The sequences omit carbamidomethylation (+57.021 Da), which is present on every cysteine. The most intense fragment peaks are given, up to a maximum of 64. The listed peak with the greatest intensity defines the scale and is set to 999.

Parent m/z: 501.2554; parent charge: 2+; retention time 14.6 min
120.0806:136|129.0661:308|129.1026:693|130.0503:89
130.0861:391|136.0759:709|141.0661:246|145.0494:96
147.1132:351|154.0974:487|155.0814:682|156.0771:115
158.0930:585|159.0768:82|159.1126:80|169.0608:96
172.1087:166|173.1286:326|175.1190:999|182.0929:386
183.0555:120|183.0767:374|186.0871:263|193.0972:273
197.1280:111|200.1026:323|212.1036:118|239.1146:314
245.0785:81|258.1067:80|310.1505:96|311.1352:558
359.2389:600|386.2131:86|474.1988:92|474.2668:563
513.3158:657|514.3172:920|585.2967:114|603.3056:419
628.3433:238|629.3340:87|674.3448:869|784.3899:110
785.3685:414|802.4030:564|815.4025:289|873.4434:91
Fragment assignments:
- 175.1190: y_1 +R
- 359.2389: y_3 +AL
- 474.2668: y_4 +D
- 603.3056: y_5 +E
- 674.3448: y_6 +A
- 802.4030: y_7 +Q
- 873.4434: y_8 +A
- 200.1026: b_2 +QA
- 158.0930: y_1-17
- 585.2967: y_5-18
- 784.3899: y_7-18
- 182.0929: b_2-18
- 183.0767: b_2-17
- 310.1505: b_3-18
- 311.1352: b_3-17
- 172.1087: a_2
- 245.0785: internal ED
Peptide: QAQAEDALR
Reliability: 99%
Molecular formula: C40H68N14O16
Calculated monoisotopic mass: 1000.4938 Da
Precursor error: +2.5 ppm
Backbone bonds with an ion: 7 of 8
Taxon: Homo sapiens
Measured neutral mass: 1000.496 Da

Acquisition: The sample originates from Homo sapiens. Conditions of this sample: strain: Hep3B; material: nuclear extract; genotype: stable Flag-OTUD5 overexpression; treatment: bait: Flag-OTUD5; medium: DMEM with 10% FBS; extract: anti-Flag M2 immunoprecipitation. The protease used was trypsin. Mass spectrometer Q Exactive HF, fragmentation HCD.